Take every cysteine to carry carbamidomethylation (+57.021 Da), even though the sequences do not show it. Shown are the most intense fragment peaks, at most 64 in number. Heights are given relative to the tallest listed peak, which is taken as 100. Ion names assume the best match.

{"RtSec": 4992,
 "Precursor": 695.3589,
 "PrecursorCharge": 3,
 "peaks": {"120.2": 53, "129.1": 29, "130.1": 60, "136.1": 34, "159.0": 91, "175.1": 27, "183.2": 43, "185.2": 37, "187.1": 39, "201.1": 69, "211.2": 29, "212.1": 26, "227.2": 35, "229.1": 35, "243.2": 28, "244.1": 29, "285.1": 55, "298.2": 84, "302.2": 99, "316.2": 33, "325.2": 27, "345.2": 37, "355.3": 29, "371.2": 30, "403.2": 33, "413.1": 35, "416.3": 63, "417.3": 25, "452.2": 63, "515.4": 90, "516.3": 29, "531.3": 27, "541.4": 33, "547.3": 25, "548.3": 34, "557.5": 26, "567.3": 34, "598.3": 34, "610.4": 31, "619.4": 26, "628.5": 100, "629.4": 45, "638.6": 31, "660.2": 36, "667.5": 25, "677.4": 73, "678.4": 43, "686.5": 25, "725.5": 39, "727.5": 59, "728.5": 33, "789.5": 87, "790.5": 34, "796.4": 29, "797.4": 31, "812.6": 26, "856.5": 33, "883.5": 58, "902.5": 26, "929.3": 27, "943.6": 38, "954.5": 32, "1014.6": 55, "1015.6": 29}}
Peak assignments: y1 (175.1), y3 (345.2), y4 (416.3), y5 (515.4), y6 (628.5), y7 (727.5), y8 (856.5), y9 (943.6), y10 (1014.6), b2 (229.1), b2-H2O (211.2), a2 (201.1), imm. W (159.0), y5 13C (516.3), y6 13C (629.4), y7 13C (728.5), y10 13C (1015.6)
First choice: EVEPEWQTAASEVLVALGR
Assignment confidence: 0.99
Modifications: none; Error: -1.8 ppm; Matched intensity: 32%; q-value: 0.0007; Protein's organism: Exaiptasia diaphana; Order not shown by the fragments: E1-V2, E3-A9, L17-G18

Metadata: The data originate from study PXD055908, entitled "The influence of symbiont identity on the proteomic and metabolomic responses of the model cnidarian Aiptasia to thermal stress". Source organism: Exaiptasia diaphana. Sample details: material: host tissue fraction (symbionts removed). Proteins were subjected to digestion with trypsin. Instrument: Orbitrap Fusion Lumos (fragmentation by HCD). Fragment m/z values are accurate only to about 0.5.